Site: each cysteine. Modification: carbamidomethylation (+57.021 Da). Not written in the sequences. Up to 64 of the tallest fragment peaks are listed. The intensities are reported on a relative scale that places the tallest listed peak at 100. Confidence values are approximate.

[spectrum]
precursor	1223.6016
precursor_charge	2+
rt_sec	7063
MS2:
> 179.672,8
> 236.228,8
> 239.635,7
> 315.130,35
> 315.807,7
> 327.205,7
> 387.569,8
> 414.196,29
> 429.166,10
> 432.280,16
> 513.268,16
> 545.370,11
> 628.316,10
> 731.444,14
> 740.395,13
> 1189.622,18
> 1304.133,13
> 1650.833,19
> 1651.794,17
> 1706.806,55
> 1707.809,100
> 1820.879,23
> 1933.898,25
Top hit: GEQVVNIGSQDMNDEVWLTLAK, fairly high, 90%
Mods: none; Matched intensity: 63%; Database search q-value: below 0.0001; Stretches of unproven order: G1-Q3, N6-I7, G8-V16, T19-K22
Peak assignments: 315.13 (b3), 327.21 (int. QVV), 414.20 (b4), 432.28 (y4), 513.27 (b5), 545.37 (y5), 731.44 (y6), 740.40 (b7), 1706.81 (y15), 1707.81 (y15 13C)

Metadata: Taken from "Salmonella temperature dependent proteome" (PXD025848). Biological source: Salmonella enterica subsp. enterica serovar Typhimurium str. 14028S. Recorded for this sample: strain: 14028s (NCTC 12023); genotype: wild type; material: whole cell lysate; treatment: growth temperature 20 °C; medium: LB medium. The digest was prepared with trypsin. Mass spectrometer used: Q Exactive.